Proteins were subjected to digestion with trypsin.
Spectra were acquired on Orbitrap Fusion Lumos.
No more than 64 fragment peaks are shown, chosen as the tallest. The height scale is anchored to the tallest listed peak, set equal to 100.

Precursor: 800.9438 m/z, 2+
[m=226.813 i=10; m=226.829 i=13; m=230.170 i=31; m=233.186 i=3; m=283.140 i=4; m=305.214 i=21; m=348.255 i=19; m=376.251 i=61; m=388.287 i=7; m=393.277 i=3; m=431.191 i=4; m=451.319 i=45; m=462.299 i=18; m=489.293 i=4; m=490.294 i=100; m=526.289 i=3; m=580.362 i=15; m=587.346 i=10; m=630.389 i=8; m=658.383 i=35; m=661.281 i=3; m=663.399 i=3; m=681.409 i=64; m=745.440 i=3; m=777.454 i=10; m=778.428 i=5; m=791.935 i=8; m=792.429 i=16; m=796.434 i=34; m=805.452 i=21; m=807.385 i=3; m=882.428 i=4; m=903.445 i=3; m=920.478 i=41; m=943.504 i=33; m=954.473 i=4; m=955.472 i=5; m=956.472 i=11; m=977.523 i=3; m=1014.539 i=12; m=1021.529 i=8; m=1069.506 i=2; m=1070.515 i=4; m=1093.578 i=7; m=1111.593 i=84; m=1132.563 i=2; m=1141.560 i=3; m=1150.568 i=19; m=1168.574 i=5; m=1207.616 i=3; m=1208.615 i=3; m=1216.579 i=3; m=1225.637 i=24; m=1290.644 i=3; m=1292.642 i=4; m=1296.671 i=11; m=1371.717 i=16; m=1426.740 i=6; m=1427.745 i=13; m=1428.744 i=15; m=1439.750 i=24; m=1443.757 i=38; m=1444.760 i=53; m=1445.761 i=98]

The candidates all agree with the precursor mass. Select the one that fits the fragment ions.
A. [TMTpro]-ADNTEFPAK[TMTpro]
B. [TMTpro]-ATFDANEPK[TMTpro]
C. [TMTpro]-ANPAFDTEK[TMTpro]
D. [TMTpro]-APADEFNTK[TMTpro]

Answer: C
Ion types: b and y; matched: 4 for A, 5 for B, 16 for C and 4 for D.

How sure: confident, 99%
Assigned peaks:
| m/z | ion |
|---|---|
| 283.140 | NPA internal |
| 305.214 | intact tag |
| 348.255 | a1 |
| 376.251 | b1 |
| 431.191 | PAFD internal |
| 451.319 | y1 |
| 462.299 | a2 |
| 490.294 | b2 |
| 580.362 | y2 |
| 587.346 | b3 |
| 630.389 | a4 |
| 658.383 | b4 |
| 661.281 | PAFDTE internal |
| 663.399 | y3-H2O |
| 681.409 | y3 |
| 777.454 | a5 |
| 778.428 | y4-H2O |
| 791.935 | precursor-H2O 2+ |
| 792.429 | precursor-NH3 2+ |
| 796.434 | y4 |
| 805.452 | b5 |
| 903.445 | b6-NH3 |
| 920.478 | b6 |
| 943.504 | y5 |
| 1014.539 | y6 |
| 1021.529 | b7 |
| 1093.578 | y7-H2O |
| 1111.593 | y7 |
| 1132.563 | b8-H2O |
| 1150.568 | b8 |
| 1207.616 | y8-H2O |
| 1208.615 | y8-NH3 |
| 1225.637 | y8 |